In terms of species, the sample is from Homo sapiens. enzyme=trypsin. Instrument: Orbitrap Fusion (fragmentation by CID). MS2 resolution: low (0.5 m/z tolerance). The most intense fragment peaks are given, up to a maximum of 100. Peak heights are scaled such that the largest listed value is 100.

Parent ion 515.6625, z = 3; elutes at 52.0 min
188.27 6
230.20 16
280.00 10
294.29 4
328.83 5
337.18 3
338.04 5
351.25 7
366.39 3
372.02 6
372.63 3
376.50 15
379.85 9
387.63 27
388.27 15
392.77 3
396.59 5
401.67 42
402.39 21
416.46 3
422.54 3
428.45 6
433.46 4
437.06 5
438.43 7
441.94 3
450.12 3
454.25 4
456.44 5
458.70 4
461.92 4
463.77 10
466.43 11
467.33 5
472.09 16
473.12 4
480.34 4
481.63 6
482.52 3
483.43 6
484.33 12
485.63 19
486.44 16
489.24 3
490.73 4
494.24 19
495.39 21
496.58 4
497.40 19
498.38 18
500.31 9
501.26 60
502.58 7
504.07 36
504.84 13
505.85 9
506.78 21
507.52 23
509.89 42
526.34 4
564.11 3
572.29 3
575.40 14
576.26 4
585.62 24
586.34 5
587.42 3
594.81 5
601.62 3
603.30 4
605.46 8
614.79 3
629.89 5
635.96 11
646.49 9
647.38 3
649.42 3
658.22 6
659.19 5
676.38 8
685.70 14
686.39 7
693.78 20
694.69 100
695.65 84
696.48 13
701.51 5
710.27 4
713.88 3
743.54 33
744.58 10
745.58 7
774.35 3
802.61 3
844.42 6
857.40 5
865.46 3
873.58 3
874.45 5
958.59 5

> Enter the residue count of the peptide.
8 amino acid residues.

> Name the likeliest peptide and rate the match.
* [+229.1629]-K[+229.1629]NTPAAQK[+229.1629]	confident, 99%

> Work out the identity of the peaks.
y1 (376.50), b3++ (401.67), y2 (504.07), prec-H2O+++ (509.89), y3 (575.40), y3 13C (576.26), b7++ (585.62), y4 (646.49), y4 13C (647.38), b2 (701.51), y5 (743.54), y5 13C (744.58), b3 (802.61), y7 (958.59)

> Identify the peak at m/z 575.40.
The ion observed at m/z 575.40 is y3. It represents the last 3 residues (AQK), charge 1+.